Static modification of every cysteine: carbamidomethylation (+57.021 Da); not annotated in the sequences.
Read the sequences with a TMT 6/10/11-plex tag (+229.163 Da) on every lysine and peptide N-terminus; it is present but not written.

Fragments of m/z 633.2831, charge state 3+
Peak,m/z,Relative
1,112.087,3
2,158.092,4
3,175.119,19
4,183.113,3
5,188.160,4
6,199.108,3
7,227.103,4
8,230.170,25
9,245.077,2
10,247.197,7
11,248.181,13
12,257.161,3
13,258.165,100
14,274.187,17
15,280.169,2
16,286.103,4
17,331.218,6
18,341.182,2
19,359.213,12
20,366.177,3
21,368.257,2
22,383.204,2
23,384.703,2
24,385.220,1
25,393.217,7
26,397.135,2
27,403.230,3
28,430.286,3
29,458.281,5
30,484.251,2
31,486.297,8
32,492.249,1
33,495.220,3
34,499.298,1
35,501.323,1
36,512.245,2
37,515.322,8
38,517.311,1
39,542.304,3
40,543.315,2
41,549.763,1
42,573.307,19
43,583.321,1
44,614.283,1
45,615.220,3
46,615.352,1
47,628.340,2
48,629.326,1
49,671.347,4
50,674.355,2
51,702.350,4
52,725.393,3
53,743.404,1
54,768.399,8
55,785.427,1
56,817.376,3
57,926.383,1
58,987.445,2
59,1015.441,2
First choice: EVDEDS[Phospho]EPEREVR (99%)
Calculated monoisotopic mass: 1896.8305 Da | Precursor error: -1.6 ppm | From protein: Ubiquitin carboxyl-terminal hydrolase 39 (USP39, Q53GS9) | Position in protein: 77-89 | Protein's organism: Homo sapiens | Precursor neutral mass: 1896.827 Da | Order not shown by the fragments: S6-E7, P8-E9
Fragment matches: R-NH3 immonium 112.087 | y1-NH3 158.092 | y1 175.119 | intact tag 230.170 | y2-NH3 257.161 | y2 274.187 | y4^2+ 280.169 | a1 331.218 | b1 359.213 | internal-PER 383.204 | y6-NH3^2+ 384.703 | y3-H2O 385.220 | y6^2+ 393.217 | y3 403.230 | a2 430.286 | b2 458.281 | y8-H3PO4^2+ 492.249 | internal-EPER 512.245 | y4-NH3 542.304 | y9-H3PO4^2+ 549.763 | b3 573.307 | y10-H3PO4^2+ 614.283 | y5-NH3 671.347 | a4 674.355 | b4 702.350 | y6-NH3 768.399 | y6 785.427 | b5 817.376 | b7-H3PO4 1015.441

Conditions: The sample derives from Homo sapiens. Urea lysis, TCEP/chloroacetamide, Lys-C/trypsin digestion, HLB desalting; TiO2 phosphopeptide enrichment; TMT6plex labelling, pooling, high-pH RP fractionation; nLC1000 with 50 cm EasySpray C18, 70 min gradient, Orbitrap Fusion Lumos DDA positive mode, HCD. Recorded for this sample: strain: SGBS; material: preadipocyte cells; extract: TiO2-enriched phosphopeptides; multiplexed conditions: control and GPR146 knockdown, 3 replicates each. The peptides come from proteins digested with trypsin. Acquired on Orbitrap Fusion Lumos with HCD.